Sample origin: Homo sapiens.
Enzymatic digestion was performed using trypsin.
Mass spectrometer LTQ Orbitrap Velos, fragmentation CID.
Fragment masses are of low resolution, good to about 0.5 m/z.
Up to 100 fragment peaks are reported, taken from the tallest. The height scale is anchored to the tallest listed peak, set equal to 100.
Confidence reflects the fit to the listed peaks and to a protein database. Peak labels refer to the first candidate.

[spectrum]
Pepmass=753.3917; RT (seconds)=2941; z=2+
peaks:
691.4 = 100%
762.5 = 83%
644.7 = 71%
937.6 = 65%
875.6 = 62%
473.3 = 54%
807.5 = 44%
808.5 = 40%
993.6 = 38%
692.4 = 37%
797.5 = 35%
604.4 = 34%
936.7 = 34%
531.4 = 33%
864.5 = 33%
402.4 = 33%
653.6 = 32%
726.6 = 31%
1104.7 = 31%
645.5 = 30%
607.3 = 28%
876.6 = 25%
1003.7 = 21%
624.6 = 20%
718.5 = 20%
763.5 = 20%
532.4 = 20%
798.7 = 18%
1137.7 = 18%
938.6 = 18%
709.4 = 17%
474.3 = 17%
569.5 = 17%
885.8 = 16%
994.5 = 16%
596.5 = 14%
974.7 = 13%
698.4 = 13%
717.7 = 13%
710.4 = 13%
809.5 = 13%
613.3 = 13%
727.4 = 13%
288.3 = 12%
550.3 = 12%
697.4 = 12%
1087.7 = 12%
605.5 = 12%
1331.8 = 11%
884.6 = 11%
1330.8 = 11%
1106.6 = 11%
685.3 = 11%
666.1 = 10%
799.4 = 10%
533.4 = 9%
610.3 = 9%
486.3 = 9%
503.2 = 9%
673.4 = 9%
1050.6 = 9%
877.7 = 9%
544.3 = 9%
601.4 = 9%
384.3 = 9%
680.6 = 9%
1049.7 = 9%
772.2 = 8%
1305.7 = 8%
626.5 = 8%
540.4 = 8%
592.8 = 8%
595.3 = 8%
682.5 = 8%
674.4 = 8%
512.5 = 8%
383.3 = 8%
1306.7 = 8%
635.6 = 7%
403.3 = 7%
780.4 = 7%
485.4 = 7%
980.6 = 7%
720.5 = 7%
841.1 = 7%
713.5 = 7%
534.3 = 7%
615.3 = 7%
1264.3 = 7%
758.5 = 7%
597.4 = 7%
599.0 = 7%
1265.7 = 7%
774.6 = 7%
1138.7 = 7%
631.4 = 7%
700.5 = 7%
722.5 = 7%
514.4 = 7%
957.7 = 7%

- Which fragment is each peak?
  b3 or y2 at 288.3, b4-H2O or y3-H2O at 384.3, y3 at 402.4, y3+i at 403.3, y4 at 473.3, y4+i at 474.3, b5-H2O at 485.4, b5-NH3 at 486.3, y5 at 604.4, y5+i at 605.5, b6-H2O at 613.3, b6 at 631.4, y12^2 at 653.6, y6 at 691.4, y6+i at 692.4, y7 at 762.5, y7+i at 763.5, b8-H2O at 797.5, b8-H2O+i at 798.7, y8 at 875.6, y8+i at 876.6, b9-H2O at 884.6, y9 at 1003.7, y10-NH3 or b11-NH3 at 1087.7, y10 at 1104.7, y12 at 1305.7, y12+i at 1306.7, b13 at 1331.8

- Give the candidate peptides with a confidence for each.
  SLSNTQLASMANLR - confident

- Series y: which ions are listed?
  y3, y4, y5, y6, y7, y8, y9, y10 and y12.

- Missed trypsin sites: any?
  None present.